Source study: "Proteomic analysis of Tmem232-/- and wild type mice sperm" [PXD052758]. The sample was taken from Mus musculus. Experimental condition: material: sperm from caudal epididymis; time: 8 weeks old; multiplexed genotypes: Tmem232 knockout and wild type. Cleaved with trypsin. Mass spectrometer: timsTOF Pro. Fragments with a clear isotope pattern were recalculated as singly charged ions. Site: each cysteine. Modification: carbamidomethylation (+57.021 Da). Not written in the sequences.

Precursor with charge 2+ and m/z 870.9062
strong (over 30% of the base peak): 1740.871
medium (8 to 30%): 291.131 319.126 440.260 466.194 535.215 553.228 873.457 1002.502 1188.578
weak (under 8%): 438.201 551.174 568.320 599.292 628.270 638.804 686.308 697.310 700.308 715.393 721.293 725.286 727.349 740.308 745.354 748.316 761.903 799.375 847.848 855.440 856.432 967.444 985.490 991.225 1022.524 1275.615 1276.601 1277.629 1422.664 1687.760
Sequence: (+26.02)-EYFSWEGTFQHVGK (high, 90%)
Calculated mass: 1739.7944 Da; Intensity explained: 49%; Cleavages seen: 8 of 13; Organism: Mus musculus; Order not shown by the fragments: E1-Y2, G7-T8, H11-K14
Ion assignments: [(440.26, "y4"), (568.32, "y5"), (715.39, "y6"), (873.46, "y8"), (1002.50, "y9"), (1188.58, "y10"), (1275.62, "y11"), (1422.66, "y12"), (319.13, "b2"), (466.19, "b3"), (553.23, "b4"), (855.44, "y8-H2O"), (856.43, "y8-NH3"), (985.49, "y9-NH3"), (535.22, "b4-H2O"), (721.29, "b5-H2O"), (291.13, "a2"), (438.20, "a3")]